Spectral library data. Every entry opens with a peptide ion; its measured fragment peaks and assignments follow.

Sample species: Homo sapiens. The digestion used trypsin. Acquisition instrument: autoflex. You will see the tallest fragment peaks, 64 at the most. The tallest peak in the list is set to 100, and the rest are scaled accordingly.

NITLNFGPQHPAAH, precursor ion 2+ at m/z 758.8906
200.142 [21%] a2
228.136 [20%] b2
271.136 [14%]
311.169 [36%] b3-H2O
329.179 [31%] b3
351.205 [12%]
395.200 [18%] y4
405.229 [13%]
424.254 [37%] b4-H2O
425.243 [12%] b4-NH3
430.202 [13%]
517.304 [26%]
532.258 [52%] y5
556.311 [16%] b5
560.317 [34%]
599.804 [15%]
625.340 [15%]
627.804 [11%]
637.309 [18%] b12-NH3^2
645.309 [15%]
645.324 [19%] y12^2
645.813 [33%]
646.384 [20%]
658.836 [100%]
660.325 [25%] y6
661.832 [14%]
680.836 [12%]
685.351 [24%]
686.843 [12%]
698.321 [15%]
698.344 [15%]
703.375 [13%] b6
716.400 [41%]
730.332 [14%]
739.825 [13%]
741.362 [14%]
743.382 [12%] b7-NH3
749.878 [15%] precursor-H2O^2
750.875 [28%]
751.377 [52%]
760.867 [15%]
760.925 [52%]
773.362 [16%]
786.333 [14%]
787.439 [53%]
814.395 [80%] y8
818.434 [26%]
857.383 [14%]
874.439 [11%]
888.480 [22%]
888.500 [12%]
936.424 [36%]
938.450 [11%]
958.534 [23%]
961.459 [41%] y9
968.486 [12%] b9-NH3
1003.515 [72%]
1074.549 [46%]
1075.502 [73%] y10
1145.580 [19%]
1188.584 [23%] y11
1189.590 [29%] y11+i
1246.630 [30%]
1290.647 [16%] b12
Confidence: high

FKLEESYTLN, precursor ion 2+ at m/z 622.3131
182.133 [22%]
229.120 [56%] y2-NH3
339.168 [30%]
355.217 [23%]
361.261 [22%] a3
373.184 [39%]
387.203 [50%]
389.251 [52%] b3
399.214 [21%]
465.226 [22%]
474.343 [24%]
481.240 [28%]
486.751 [35%]
488.287 [35%]
503.258 [23%]
511.274 [23%]
518.303 [25%] b4
524.764 [27%]
556.276 [28%]
559.786 [21%]
568.306 [25%]
587.320 [22%]
601.273 [29%]
613.334 [30%]
614.823 [26%]
614.866 [43%]
615.312 [26%]
616.295 [22%]
645.351 [63%]
648.315 [22%]
649.938 [44%]
687.294 [23%]
689.314 [43%]
705.301 [32%]
714.390 [21%]
716.399 [32%]
729.457 [43%]
734.368 [36%] b6
744.416 [59%]
745.432 [24%]
756.047 [28%]
760.425 [33%]
771.431 [25%]
775.329 [26%]
790.364 [23%]
810.404 [21%]
816.479 [39%]
833.389 [22%]
842.554 [31%]
857.510 [100%]
858.467 [25%]
864.490 [33%]
869.440 [21%] a7
874.435 [24%]
884.414 [25%]
897.435 [52%] b7
899.432 [27%]
910.456 [27%]
979.511 [23%]
980.469 [79%] b8-H2O
998.483 [77%] b8
1004.577 [79%]
1005.562 [21%]
1117.651 [23%]
Confidence: high

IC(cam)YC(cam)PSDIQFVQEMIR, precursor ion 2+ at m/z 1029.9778
325.109 [26%]
341.120 [20%]
342.260 [26%]
346.174 [22%]
407.159 [26%]
433.200 [22%]
437.180 [92%] b3
454.203 [21%]
455.210 [23%]
466.197 [20%]
506.208 [28%]
511.220 [37%]
548.283 [41%] y4
569.213 [22%]
569.230 [29%]
594.276 [20%]
597.213 [82%] b4
598.217 [100%]
599.208 [27%]
645.349 [20%]
659.408 [19%]
661.854 [19%]
676.324 [29%]
676.340 [51%] y5
678.339 [44%]
707.412 [19%]
717.375 [23%]
731.869 [28%] y12^2
775.421 [31%] y6
811.343 [21%]
812.883 [22%]
813.398 [23%]
836.429 [21%]
852.369 [19%]
861.416 [27%]
882.908 [19%]
893.414 [41%] y14^2
916.510 [20%]
923.488 [39%]
928.448 [35%]
956.498 [25%]
972.967 [22%]
974.431 [24%]
1009.397 [27%] b8
1014.823 [20%]
1020.959 [20%] precursor-H2O^2
1021.957 [21%]
1032.806 [37%]
1033.053 [19%]
1033.073 [19%]
1046.462 [19%]
1050.533 [24%] y8
1051.531 [51%]
1103.627 [21%]
1115.145 [21%]
1118.535 [19%]
1137.488 [25%] b9
1192.586 [31%]
1201.250 [21%]
1316.399 [21%]
1352.626 [24%]
1383.610 [22%] b11
1462.747 [20%] y12
1463.733 [27%]
Confidence: high